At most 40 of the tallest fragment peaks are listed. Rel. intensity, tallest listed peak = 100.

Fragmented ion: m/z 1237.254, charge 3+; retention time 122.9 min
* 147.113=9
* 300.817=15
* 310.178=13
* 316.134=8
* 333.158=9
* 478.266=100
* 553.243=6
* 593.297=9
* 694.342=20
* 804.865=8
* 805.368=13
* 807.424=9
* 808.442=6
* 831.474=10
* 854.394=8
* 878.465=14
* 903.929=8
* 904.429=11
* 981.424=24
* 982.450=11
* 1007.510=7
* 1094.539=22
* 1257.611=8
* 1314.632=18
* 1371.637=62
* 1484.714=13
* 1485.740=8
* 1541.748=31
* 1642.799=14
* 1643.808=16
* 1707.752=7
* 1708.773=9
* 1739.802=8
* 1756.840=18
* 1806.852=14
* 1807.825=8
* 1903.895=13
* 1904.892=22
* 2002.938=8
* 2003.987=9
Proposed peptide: M[+15.9949]K[+57.0215]GYSFGHPSSVAGEVVFNTGLGGYSEALTDPAYK
Confidence: 55%
Competing matches: [+57.0215]-M[+15.9949]KGYSFGHPSSVAGEVVFNTGLGGYSEALTDPAYK (confidence 10%); M[+15.9949]KGYSFGH[+57.0215]PSSVAGEVVFNTGLGGYSEALTDPAYK (confidence 5%)
Same sequence; the site is what is uncertain.
Peak assignments, taking the likeliest candidate: {"y1+": 147.113, "y2+": 310.178, "y4+": 478.266, "y5+": 593.297, "y6+": 694.342, "y7+": 807.424, "y8+": 878.465, "y9+": 1007.510, "y10+": 1094.539, "y11+": 1257.611, "y12+": 1314.632, "y13+": 1371.637, "y14+": 1484.714, "y15+": 1541.748, "y16+": 1642.799, "y17+": 1756.840, "y18+": 1903.895, "b2+": 333.158, "b4+": 553.243, "b8+": 981.424, "b15++": 804.865, "b16+": 1707.752, "b16++": 854.394, "b17+": 1806.852, "b17++": 903.929, "y17-NH3+": 1739.802, "b2-NH3+": 316.134, "b15++ M+1": 805.368, "b17++ M+1": 904.429, "y16+ M+1": 1643.808, "y18+ M+1": 1904.892}

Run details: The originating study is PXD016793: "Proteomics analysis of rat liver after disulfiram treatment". Origin (species): Rattus norvegicus. The sample: strain: Sprague-Dawley; material: liver; treatment: none (standard diet alone); dose: 0 mg/kg body weight; medium: standard diet; time: 12 weeks. The digest was prepared with trypsin. Note that the data were acquired on Q Exactive with HCD fragmentation.